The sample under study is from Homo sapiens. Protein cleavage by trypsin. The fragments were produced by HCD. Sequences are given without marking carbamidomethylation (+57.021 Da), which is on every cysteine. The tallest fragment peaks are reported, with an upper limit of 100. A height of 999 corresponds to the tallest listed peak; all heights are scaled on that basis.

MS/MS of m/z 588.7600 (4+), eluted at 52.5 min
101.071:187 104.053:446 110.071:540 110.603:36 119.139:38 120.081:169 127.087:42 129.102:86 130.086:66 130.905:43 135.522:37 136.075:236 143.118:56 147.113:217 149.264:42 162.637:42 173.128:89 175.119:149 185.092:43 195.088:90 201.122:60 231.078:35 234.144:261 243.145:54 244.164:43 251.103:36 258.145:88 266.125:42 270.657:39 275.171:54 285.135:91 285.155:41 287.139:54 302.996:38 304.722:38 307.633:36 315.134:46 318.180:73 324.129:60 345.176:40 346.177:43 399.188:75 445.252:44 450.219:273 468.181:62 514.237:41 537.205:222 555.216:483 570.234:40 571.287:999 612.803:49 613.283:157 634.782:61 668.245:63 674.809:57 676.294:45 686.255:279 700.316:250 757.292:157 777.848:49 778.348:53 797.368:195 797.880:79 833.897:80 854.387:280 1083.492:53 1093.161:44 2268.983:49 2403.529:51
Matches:
#1 HGESGSMAVFHQTQGPSYSESK isolated at M+1 (very likely)
Modifications: none
Share of listed intensity explained: 68%
Taxon: Homo sapiens
Neutral mass: 2351.011 Da (M+1 peak)
Explained peaks: 101.071 is imm Q, 104.053 is imm M, 110.071 is imm H, 120.081 is imm F, 129.102 is y1-H2O, 130.086 is y1-NH3, 136.075 is imm Y, 147.113 is y1, 185.092 is internal PS, 195.088 is b2, 234.144 is y2, 251.103 is internal SY, 266.125 is internal HQ, 285.135 is internal FH, 318.180 is internal AVF, 324.129 is b3, 345.176 is y3-H2O, 399.188 is y7²⁺, 450.219 is y4, 468.181 is b5, 514.237 is internal FHQT, 537.205 is b6-H2O, 555.216 is b6, 613.283 is y5, 634.782 is b12²⁺, 668.245 is b7-H2O, 674.809 is y12²⁺, 676.294 is b13-H2O²⁺, 686.255 is b7, 700.316 is y6, 757.292 is b8, 777.848 is b15²⁺, 778.348 is b15²⁺ iso1, 797.368 is y7, 797.880 is y14²⁺, 854.387 is y8, 1083.492 is y10